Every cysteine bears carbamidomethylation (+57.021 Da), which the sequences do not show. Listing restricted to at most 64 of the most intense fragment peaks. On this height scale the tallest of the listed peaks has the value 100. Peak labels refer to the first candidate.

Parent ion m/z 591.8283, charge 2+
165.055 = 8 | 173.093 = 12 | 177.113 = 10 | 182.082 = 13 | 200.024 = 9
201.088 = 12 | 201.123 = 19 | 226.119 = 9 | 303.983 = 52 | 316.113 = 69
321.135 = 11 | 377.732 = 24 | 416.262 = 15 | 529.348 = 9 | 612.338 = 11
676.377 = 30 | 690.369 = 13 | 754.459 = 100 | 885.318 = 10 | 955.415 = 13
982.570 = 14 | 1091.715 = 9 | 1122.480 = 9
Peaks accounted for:
416.262: y4
529.348: y5
754.459: y7
377.732: y7^2+
982.570: y9
201.088: b2
316.113: b3
173.093: a2
226.119: internal PQ
Candidates:
- AEDLPQLGLAR - 0.99
Modifications: none | Theoretical neutral mass: 1181.6404 Da | Mass error: +1.4 ppm | Protein's organism: Danio rerio | Measured neutral mass: 1181.642 Da

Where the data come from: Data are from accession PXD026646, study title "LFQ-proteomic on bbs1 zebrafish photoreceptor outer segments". This sample is of Danio rerio origin. Conditions of this sample: material: photoreceptor outer segments (retina); genotype: bbs1 knockout; time: adult, 5 months; extract: sucrose gradient enriched outer segments. Digestion was done with trypsin. Spectra were recorded on Q Exactive HF using HCD fragmentation.